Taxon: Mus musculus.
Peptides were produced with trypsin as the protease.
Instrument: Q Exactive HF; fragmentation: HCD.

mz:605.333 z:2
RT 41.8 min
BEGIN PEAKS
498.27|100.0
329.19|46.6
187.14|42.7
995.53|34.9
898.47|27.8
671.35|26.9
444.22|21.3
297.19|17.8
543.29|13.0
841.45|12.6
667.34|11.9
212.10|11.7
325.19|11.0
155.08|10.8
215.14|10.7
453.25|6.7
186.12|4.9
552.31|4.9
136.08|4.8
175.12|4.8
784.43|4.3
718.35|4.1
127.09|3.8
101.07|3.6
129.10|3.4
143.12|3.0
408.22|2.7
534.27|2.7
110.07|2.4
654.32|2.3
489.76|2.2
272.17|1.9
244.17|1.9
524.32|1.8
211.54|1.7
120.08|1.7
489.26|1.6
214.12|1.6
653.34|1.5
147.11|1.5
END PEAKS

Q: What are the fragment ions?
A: imm Q = 101.07; PG-CO internal = 127.09; PG internal = 155.08; y1 = 175.12; a2 = 187.14; PGG internal = 212.10; b2 = 215.14; y2 = 272.17; LPGG internal = 325.19; y3 = 329.19; b5-H2O = 408.22; y4 = 444.22; PGGIQ internal = 453.25; y10-NH3 2+ = 489.76; y10 2+ = 498.27; y5 = 543.29; PGGIQV internal = 552.31; y6-NH3 = 654.32; y6 = 671.35; y7 = 784.43; y8 = 841.45; y9 = 898.47; y10 = 995.53

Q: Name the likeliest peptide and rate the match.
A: TLPGGIQVN(deam)GPR
ID confidence: 99%

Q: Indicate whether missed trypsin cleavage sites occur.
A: None.